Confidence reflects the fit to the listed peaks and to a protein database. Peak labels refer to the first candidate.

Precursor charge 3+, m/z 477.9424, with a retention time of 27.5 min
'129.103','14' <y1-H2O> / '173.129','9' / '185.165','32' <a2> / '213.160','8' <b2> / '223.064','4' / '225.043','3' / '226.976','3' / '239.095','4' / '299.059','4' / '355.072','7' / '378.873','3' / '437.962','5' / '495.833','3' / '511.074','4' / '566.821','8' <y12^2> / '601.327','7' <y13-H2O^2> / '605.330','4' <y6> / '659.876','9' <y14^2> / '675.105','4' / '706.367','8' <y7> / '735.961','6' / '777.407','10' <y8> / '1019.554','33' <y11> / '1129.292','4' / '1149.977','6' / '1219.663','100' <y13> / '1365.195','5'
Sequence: LVSLGGKATTASQAK (0.99)
PTMs: none
Precursor mass error: -2.7 ppm
Intensity explained: 75%
Cleavages seen: 7 of 14
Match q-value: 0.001
Residues the ladder does not order: G5-K7, T10-K15

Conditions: Organism of origin: Homo sapiens. A protease was not used on the sample before the peptides were measured.